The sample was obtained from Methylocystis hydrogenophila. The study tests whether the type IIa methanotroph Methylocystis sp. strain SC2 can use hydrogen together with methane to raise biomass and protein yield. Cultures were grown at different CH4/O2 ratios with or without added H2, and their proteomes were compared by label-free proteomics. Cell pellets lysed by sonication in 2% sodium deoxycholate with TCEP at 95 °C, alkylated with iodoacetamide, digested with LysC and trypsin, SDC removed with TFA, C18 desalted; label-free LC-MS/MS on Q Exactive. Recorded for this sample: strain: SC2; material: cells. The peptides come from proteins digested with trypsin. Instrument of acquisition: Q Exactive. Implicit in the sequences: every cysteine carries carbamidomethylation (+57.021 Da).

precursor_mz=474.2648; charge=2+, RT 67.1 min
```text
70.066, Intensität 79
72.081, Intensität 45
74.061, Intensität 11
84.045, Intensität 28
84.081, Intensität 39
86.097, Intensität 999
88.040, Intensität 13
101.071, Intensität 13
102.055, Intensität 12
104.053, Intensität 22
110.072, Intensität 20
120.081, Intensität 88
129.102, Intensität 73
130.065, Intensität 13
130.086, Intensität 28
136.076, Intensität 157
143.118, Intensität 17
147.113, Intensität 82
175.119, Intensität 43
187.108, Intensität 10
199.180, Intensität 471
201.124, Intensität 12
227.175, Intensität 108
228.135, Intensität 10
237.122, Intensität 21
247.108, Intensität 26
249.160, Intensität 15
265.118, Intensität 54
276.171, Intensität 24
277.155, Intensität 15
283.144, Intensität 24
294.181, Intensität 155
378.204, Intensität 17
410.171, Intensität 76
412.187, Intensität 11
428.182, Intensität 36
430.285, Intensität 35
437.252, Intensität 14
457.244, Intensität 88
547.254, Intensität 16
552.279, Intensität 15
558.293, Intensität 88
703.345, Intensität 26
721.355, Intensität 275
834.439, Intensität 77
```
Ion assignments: [(86.097, "imm L/I"), (199.180, "a2"), (721.355, "y5"), (136.076, "imm Y"), (294.181, "y2"), (227.175, "b2"), (558.293, "y4"), (457.244, "y3"), (120.081, "imm F"), (147.113, "y1"), (834.439, "y6"), (410.171, "internal-YTY-H2O"), (129.102, "y1-H2O"), (265.118, "internal-YT"), (84.081, "imm K-NH3"), (428.182, "internal-YTY"), (130.086, "y1-NH3"), (247.108, "internal-YT-H2O"), (703.345, "y5-H2O"), (276.171, "y2-H2O"), (237.122, "internal-YT-CO"), (378.204, "internal-LYT"), (277.155, "y2-NH3"), (412.187, "internal-TYF"), (74.061, "imm T")]
Candidate sequences:
- LLYTYFK (99%)
Modifications: none | Chemical formula: C49H70N8O11 | Precursor error: -1.4 ppm | Share of listed intensity explained: 87% | Bonds covered: 6 of 6 | Measured neutral mass: 946.515 Da | Order taken from the database: none